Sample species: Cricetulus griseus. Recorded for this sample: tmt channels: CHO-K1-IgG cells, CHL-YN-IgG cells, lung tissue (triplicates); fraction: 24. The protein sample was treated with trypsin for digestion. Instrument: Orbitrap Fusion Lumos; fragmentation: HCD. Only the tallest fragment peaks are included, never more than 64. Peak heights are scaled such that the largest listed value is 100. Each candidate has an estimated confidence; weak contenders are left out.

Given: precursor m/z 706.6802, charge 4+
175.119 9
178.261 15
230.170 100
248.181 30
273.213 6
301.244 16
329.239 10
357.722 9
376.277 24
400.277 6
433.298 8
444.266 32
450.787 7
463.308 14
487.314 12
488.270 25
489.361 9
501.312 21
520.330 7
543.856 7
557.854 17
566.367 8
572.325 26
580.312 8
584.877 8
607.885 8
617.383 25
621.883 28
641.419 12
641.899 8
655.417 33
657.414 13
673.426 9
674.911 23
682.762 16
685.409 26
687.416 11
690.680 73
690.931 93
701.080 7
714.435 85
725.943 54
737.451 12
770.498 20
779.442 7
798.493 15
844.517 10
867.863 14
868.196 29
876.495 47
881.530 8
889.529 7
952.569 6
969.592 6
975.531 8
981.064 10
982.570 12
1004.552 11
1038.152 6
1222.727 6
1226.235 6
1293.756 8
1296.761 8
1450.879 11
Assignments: 376.277 y1 +K(+229.16) | 433.298 y2 +G | 520.330 y3 +S | 617.383 y4 +P | 714.435 y5 +P | 357.722 y5++ | 584.877 y7++ +PK(+229.16) | 641.899 y9++ +GG | 1450.879 y11 +PA | 725.943 y11++ | 329.239 b1 +(+229.16)-V | 444.266 b2 +D | 572.325 b3 +Q | 685.409 b4 +I | 798.493 b5 +I | 687.416 b8++ +M(+15.99)AK(+229.16) | 881.530 b6-CH4SO | 952.569 b7-CH4SO | 301.244 a1 | 657.414 a4 | 770.498 a5 | 690.680 prec-CH4SO++++ | 737.451 internal PAGGPK(+229.16) | 230.170 cleaved tag | 690.931 prec-CH4SO++++ isotope
Suggested sequence: (+229.16)-VDQIIM(+15.99)AK(+229.16)PAGGPK(+229.16)PPSGK(+229.16) - 99%
Elemental formula: C116[13C]16H223N27[15N]4O33S; Calculated monoisotopic mass: 2822.6863 Da; Cleavages seen: 13 of 18; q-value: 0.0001; Stretches of unproven order: M6-K8, P9-A10, P13-K14